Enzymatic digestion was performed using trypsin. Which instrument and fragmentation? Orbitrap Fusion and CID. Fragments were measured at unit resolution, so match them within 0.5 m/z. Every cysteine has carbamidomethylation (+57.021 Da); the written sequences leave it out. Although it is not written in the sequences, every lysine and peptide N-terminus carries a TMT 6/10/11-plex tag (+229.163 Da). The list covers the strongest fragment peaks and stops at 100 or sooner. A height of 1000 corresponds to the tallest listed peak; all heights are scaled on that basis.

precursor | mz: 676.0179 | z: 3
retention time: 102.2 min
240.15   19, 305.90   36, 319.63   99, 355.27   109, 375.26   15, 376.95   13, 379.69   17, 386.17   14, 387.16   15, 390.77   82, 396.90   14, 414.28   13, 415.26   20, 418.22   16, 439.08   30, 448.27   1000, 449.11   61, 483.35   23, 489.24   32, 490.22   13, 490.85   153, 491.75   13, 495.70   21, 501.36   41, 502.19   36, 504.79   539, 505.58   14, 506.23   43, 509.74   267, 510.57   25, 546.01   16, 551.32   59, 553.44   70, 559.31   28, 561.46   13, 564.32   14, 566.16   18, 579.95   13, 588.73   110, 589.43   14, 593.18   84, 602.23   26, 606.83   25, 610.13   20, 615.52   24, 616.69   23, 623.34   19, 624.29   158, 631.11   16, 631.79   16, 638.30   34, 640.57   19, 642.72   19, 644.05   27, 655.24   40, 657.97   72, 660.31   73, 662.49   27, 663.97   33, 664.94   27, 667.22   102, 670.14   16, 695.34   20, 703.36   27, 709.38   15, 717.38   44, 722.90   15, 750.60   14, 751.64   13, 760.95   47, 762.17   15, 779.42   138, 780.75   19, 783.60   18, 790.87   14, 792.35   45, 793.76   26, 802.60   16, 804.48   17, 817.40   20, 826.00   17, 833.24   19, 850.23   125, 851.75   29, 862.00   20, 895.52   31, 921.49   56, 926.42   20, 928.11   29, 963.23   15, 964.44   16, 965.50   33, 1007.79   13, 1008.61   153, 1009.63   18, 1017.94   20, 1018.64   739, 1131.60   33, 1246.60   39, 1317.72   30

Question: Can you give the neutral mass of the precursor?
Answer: 2025.032 Da, i.e. (m/z − 1.00728) × 3.

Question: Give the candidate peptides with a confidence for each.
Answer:
1) ALSHAADLPAAWSMAER (confidence 99%)

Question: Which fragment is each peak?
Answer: {"b7++": 448.27, "y9": 1018.64, "b8++": 504.79, "y9++": 509.74, "b11++ or y11++": 624.29, "b8": 1008.61, "y6": 779.42, "y7": 850.23, "b10++": 588.73, "b5++": 355.27, "b4++": 319.63, "y5": 593.18, "b6++": 390.77, "b9++": 553.44, "y8": 921.49, "b13++": 760.95, "b12++": 717.38, "y4": 506.23, "b3": 501.36, "y11": 1246.60, "b4": 638.30, "y10": 1131.60, "y4-NH3": 489.24, "b7": 895.52, "y12": 1317.72, "b3-H2O": 483.35, "b15++": 862.00, "b8 isotope": 1009.63, "y4-NH3 isotope": 490.22}

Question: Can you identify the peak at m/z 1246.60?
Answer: At m/z 1246.60 the ion is y11, which denotes the last 11 residues (DLPAAWSMAER), charge 1+.